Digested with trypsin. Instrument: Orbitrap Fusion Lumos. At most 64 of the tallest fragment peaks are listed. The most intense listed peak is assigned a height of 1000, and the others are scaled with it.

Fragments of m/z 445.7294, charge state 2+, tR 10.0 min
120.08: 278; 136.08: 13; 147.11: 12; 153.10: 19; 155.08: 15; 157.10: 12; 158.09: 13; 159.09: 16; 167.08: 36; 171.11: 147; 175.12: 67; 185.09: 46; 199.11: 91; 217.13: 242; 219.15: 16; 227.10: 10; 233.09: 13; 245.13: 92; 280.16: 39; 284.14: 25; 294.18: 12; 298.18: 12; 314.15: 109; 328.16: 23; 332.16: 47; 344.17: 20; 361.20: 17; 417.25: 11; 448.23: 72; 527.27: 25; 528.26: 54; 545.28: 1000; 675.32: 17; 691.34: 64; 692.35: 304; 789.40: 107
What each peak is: y1 +R 175.12, y2 +W 361.20, y3 +S 448.23, y4 +P 545.28, y5 +F 692.35, y6 +P 789.40, b2 +TP 199.11, y1-NH3 158.09, y2-NH3 344.17, y4-H2O 527.27, y4-NH3 528.26, y5-NH3 675.32, b3-H2O 328.16, a2 171.11, internal PS-CO 157.10, internal PS-H2O 167.08, internal PS 185.09, internal PF-CO 217.13, internal PF 245.13, internal FPS-H2O 314.15, internal FPS 332.16, F immonium 120.08, W immonium 159.09
Candidate: TPFPSWR
How sure: 99%
Close rivals: none close
Mods: none; Error: -0.4 ppm; Explained intensity: 92%; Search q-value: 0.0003; Observed mass: 889.444 Da; Stretches of unproven order: none